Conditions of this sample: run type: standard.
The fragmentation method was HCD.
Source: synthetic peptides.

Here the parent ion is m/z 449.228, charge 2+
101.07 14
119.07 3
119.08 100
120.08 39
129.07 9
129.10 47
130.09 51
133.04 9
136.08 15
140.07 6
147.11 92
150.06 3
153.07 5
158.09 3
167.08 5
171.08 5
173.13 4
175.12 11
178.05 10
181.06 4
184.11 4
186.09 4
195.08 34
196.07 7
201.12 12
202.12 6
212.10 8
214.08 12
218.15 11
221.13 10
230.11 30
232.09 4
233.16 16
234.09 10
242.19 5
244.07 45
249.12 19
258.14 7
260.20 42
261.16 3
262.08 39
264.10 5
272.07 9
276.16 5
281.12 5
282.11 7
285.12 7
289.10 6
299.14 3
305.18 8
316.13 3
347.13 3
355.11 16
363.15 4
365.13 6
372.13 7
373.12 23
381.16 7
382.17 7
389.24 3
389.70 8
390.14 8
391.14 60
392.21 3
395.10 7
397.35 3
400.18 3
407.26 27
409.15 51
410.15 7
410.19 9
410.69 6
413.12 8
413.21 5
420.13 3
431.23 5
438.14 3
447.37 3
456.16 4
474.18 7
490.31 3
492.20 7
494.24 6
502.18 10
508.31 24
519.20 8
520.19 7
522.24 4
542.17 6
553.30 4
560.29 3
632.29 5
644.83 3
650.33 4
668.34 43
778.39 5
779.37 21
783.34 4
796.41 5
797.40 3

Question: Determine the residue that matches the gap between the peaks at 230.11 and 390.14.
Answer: That is a gap of 160.03, so it matches cysteine (C) with carbamidomethylation (residue mass 160.03).

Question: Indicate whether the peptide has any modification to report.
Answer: Yes. Reportable: carbamidomethylation on C3.

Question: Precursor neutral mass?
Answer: Taking the proton mass 1.00728 off the m/z and then multiplying by 2 gives 896.441 Da.

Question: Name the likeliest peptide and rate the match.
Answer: TQC[Carbamidomethyl]TFIK [99%]

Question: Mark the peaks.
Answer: y1 147.11, y2 260.20, y3 407.26, y4 508.31, y5 668.34, y6 796.41, b2 230.11, b3 390.14, y1-H2O 129.10, y1-NH3 130.09, y2-H2O 242.19, y4-H2O 490.31, y5-H2O 650.33, y6-H2O 778.39, y6-NH3 779.37, y6-H2O 2+ 389.70, b2-H2O 212.10, b3-H2O 372.13, b3-NH3 373.12, a2 202.12, internal C[Carbamidomethyl]TF-H2O 391.14, internal C[Carbamidomethyl]TF 409.15, internal C[Carbamidomethyl]TFI 522.24, imm(Q) 101.07, imm(F) 120.08, imm(C(cam)) 133.04